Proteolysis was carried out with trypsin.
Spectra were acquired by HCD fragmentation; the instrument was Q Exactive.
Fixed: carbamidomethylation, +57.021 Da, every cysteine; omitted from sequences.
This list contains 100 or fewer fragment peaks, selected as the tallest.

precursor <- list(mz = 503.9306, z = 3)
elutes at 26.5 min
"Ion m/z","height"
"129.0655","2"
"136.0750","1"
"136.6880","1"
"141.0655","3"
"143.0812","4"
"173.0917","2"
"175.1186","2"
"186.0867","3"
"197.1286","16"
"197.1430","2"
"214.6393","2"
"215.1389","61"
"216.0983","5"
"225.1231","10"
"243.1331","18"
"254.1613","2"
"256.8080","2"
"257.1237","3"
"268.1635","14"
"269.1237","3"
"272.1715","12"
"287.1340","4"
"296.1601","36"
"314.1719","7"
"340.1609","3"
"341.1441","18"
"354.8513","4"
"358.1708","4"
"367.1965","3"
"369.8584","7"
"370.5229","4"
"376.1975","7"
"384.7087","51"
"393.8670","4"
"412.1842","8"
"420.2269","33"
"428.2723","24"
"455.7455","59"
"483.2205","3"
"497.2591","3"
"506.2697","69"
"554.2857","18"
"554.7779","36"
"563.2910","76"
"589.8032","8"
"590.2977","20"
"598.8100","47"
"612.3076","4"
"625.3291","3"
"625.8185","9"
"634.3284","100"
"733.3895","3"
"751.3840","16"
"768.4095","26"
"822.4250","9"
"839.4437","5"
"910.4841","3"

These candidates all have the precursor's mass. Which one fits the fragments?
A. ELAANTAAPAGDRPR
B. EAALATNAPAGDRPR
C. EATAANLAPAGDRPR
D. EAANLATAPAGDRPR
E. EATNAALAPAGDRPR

It's A: ELAANTAAPAGDRPR. Ion matches (b and y): 16 for A, 9 for B, 8 for C, 9 for D and 8 for E.

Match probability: 99%
Ions assigned: y13++ = 634.33; y11++ = 563.29; y10++ = 506.27; a2 = 215.14; y9++ = 455.75; y7++ = 384.71; y12++ = 598.81; y11-NH3++ = 554.78; b3-H2O = 296.16; y8++ = 420.23; y7 = 768.41; y3 = 428.27; y12-NH3++ = 590.30; b2 = 243.13; y11-H2O++ = 554.29; internal PAGD = 341.14; y7-NH3 = 751.38; y2 = 272.17; b2-H2O = 225.12; y8-NH3 = 822.43; y13-NH3++ = 625.82; y12-H2O++ = 589.80; y7-NH3++ = 376.20; b3 = 314.17; internal NT = 216.10; y8 = 839.44; internal ANT = 287.13; internal AA = 143.08; internal AANT = 358.17; y9 = 910.48; y10-H2O++ = 497.26; b4-H2O = 367.20; internal AN = 186.09; y13-H2O++ = 625.33; internal AAN = 257.12; internal ANT-H2O = 269.12; y2-H2O = 254.16; internal TA = 173.09; y1 = 175.12; y3++ = 214.64; internal AG = 129.07